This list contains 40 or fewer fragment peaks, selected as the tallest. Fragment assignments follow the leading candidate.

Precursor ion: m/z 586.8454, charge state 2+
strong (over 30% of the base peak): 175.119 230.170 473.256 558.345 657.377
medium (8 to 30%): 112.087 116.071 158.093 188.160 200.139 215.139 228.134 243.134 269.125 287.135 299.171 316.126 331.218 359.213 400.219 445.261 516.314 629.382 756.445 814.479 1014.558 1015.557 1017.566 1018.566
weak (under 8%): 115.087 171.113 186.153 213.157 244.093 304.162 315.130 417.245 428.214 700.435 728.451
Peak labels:
112.087  immonium R-17
158.093  y1-17
171.113  internal AV
175.119  y1
200.139  internal NI-28
215.139  internal LE-28
228.134  internal NI
230.170  intact tag
243.134  internal LE
287.135  y2-17
299.171  internal NIA
304.162  y2
331.218  a1
359.213  b1
400.219  y3-17
417.245  y3
445.261  a2
473.256  b2
516.314  y4
558.345  a3
629.382  a4
657.377  b4
700.435  y6
728.451  a5
756.445  b5
814.479  y7
Proposed peptide: [+229.1629]-ENIAVLER
Certainty: 99%
Also possible: none found
Modified residues: a TMT 6/10/11-plex tag on the N-terminus
Calculated monoisotopic mass: 1171.6764 Da
Bonds covered: 6 of 7
From protein: Tubulin alpha-4 chain (alphaTub67C, P06606)
Neutral mass: 1171.676 Da

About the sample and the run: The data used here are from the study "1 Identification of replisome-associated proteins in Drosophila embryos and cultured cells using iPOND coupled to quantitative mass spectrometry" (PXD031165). Sample from Drosophila melanogaster. Sample conditions: material: whole embryos; time: 3-5 h after egg laying (post-MZT); extract: iPOND streptavidin pull-down of EdU-labelled nascent chromatin; multiplexed conditions: EdU pulse and thymidine chase replicates. Proteins were proteolysed with trypsin. The fragments were produced by HCD.